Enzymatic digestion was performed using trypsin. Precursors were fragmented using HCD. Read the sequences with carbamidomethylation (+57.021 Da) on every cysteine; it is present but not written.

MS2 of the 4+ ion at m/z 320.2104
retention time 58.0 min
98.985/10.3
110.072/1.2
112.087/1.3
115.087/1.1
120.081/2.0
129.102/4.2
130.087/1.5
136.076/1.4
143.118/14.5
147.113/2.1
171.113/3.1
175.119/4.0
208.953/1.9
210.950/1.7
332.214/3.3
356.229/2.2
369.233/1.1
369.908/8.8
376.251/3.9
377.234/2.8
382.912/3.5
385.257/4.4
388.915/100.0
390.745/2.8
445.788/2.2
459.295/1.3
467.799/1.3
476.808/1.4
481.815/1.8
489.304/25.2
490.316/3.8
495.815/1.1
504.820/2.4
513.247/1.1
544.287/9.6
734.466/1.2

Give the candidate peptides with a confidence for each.
LGLSRPLRPLR
Confidence in the match: confident
Close rivals: nothing close

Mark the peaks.
112.09 R-NH3 immonium | 143.12 a2 | 171.11 b2 | 175.12 y1 | 332.21 y8^3 | 369.23 b7^2 | 369.91 y9^3 | 376.25 y6^2 | 385.26 y3 | 388.92 y10^3 | 445.79 y7-NH3^2 | 489.30 y8-NH3^2 | 495.82 b9^2 | 734.47 y6-NH3

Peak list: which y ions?
y1, y3, y6, y8, y9 and y10.

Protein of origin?
Protein PRRC2B (PRRC2B, Q5JSZ5), residues 331 to 341.

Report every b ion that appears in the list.
b2, b7 and b9.